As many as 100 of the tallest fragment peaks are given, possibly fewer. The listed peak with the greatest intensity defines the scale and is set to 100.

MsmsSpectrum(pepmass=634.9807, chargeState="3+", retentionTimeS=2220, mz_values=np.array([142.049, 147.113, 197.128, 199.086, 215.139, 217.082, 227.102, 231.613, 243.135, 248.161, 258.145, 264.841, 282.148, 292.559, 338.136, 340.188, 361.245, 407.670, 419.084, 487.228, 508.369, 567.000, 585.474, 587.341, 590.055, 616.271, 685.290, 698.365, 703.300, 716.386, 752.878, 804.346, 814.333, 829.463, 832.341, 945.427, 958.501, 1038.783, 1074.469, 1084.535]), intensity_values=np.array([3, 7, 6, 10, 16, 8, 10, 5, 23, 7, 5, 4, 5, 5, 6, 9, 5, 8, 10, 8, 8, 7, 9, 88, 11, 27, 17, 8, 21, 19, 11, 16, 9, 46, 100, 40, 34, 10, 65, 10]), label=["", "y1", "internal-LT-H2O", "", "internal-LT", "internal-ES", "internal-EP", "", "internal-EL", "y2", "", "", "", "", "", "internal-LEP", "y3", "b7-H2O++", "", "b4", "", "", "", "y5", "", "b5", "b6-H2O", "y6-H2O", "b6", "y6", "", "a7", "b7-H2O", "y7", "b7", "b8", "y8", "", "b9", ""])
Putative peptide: RSQDESELELEPELTK
Estimated probability: 99%
Mods: none; Error: -0.8 ppm; Share of listed intensity explained: 83%; Order not shown by the fragments: R1-D4, P12-E13

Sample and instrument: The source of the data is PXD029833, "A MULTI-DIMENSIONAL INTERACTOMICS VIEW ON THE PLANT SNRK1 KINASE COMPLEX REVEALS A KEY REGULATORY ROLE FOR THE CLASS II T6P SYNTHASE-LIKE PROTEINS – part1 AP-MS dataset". The material is from Arabidopsis thaliana. Enzyme used for proteolysis: trypsin.